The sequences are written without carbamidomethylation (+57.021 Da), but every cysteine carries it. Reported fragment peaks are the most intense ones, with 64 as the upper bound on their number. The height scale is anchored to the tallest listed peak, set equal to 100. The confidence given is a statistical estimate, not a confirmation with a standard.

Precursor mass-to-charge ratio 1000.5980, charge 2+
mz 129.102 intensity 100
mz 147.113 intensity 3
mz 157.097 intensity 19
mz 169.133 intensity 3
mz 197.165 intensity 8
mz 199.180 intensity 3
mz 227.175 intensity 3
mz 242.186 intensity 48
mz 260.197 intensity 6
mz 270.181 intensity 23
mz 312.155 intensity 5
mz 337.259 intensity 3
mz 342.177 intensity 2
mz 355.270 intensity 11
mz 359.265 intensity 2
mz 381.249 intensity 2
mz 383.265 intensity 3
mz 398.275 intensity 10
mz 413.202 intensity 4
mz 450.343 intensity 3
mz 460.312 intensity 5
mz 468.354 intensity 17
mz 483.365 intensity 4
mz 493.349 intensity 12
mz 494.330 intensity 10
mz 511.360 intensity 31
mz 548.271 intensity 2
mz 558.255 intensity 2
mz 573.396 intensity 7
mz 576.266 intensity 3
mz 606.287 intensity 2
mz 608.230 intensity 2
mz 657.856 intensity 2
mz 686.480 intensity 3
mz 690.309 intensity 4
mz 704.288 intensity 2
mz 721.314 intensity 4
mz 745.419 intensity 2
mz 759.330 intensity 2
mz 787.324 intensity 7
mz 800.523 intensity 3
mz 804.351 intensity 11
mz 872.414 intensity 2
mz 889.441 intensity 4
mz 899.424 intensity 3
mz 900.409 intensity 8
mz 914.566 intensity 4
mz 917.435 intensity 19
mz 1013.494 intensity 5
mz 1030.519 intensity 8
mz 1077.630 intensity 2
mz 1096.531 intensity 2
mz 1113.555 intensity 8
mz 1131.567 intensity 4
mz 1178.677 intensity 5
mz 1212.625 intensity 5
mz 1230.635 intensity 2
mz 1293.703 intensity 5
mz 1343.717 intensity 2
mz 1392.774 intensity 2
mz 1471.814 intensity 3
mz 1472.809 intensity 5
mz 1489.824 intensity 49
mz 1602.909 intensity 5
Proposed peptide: [Carbamyl]-LLKIPVDTYNNILTVLK 0.99
PTMs: carbamylation on the N-terminus
Chemical formula: C93H158N22O26
Theoretical neutral mass: 1999.1718 Da
Precursor error: +4.8 ppm
Share of listed intensity explained: 74%
Cleavages seen: 16 of 16
Order taken from the database: none
Peak labels: 147.113 is y1, 260.197 is y2, 359.265 is y3, 460.312 is y4, 573.396 is y5, 686.480 is y6, 800.523 is y7, 914.566 is y8, 1077.630 is y9, 1178.677 is y10, 1293.703 is y11, 1392.774 is y12, 1489.824 is y13, 745.419 is y13^2, 1602.909 is y14, 157.097 is b1, 270.181 is b2, 398.275 is b3, 511.360 is b4, 657.856 is b11^2, 1471.814 is y13-H2O, 1472.809 is y13-NH3, 381.249 is b3-NH3, 493.349 is b4-H2O, 494.330 is b4-NH3, 129.102 is a1, 242.186 is a2, 483.365 is a4, 199.180 is IL-CO internal, 227.175 is IL internal, 312.155 is PVD internal, 342.177 is NNI internal, 355.270 is LKI internal, 413.202 is PVDT internal, 576.266 is PVDTY internal, 690.309 is PVDTYN internal

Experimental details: Species of origin: Homo sapiens. Sample conditions: clinical group: histologically normal; time: adult; material: natural killer cells; extract: basic reversed-phase peptide fractionation; method: basic reversed-phase fractionation, LTQ Orbitrap Elite; fraction: 15. Digestion: trypsin. These are HCD spectra.